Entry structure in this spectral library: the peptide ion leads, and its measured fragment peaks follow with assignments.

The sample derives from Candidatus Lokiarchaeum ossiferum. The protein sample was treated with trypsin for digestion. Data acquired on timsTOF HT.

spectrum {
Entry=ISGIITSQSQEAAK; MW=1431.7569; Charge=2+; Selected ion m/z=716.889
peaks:
227.18;3[int II]  258.14;6  258.14;5[b3]
269.18;3  336.15;3  343.23;15
358.12;3  371.23;23[b4]  400.22;3[y4-H2O]
428.21;3  439.29;5  454.26;3
456.32;3[a5]  472.28;5  484.31;18[b5]
486.32;3  487.21;3  490.29;3
515.28;4  523.76;3  557.35;3
567.35;3[b6-H2O]  571.30;4  573.29;3
585.36;3[b6]  592.29;3  616.82;3[y12^2]
617.33;4  633.32;20[y6]  638.33;3
641.35;3  642.83;4  660.34;6[y13^2]
676.27;3  677.31;3  687.37;4
702.29;3  707.86;4  707.88;6[parent-H2O^2]
707.89;3  708.38;6[parent-NH3^2]  744.36;4[y7-NH3]
761.38;10[y7]  774.36;5  814.38;3
828.37;4  848.41;45[y8]  848.43;5
931.46;4  932.43;3[y9-NH3]  942.49;3
949.46;100[y9]  1062.49;3  1062.51;3
1062.54;69[y10]  1114.14;3  1175.56;3
1175.62;3[y11]  1217.16;5  1217.80;4
1232.66;11[y12]  1233.64;4  1319.67;4[y13]
1319.70;3
}
Certainty: 0.99

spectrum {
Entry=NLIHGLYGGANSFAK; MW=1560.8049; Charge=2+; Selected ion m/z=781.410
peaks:
228.13;8[b2]  304.14;8  341.21;13
400.23;7  421.75;11  451.29;7
478.28;30[b4]  483.26;8  516.33;7
535.29;12  535.30;13[b5]  556.29;12
568.79;12  572.37;10  581.78;7
590.81;6  591.30;9  599.30;7[b12^2]
602.37;7  611.31;100[y12^2]  611.34;8
620.76;10  621.28;7  633.83;11
634.32;11  648.39;21[b6]  663.83;12[b13-H2O^2]
667.84;7  667.85;21[y13^2]  667.86;15
668.35;29[y13^2 isotope]  669.29;14  673.33;8
692.33;8  705.86;7  707.88;12
724.89;11  733.36;8[y8-H2O]  751.37;54[y8]
773.41;14  773.90;11  783.39;26
811.43;11  812.46;13  868.45;8
868.47;23[b8]  910.47;8  914.44;11[y9]
914.45;8  915.44;19  964.44;12
996.54;9[b10]  1027.51;7[y10]  1063.48;10
1063.51;11  1084.53;15  1084.55;24[y11]
1221.58;9  1221.60;9[y12]  1221.61;11
1222.61;12[y12 isotope]  1222.63;12  1224.62;10
1273.64;8
}
Certainty: 0.99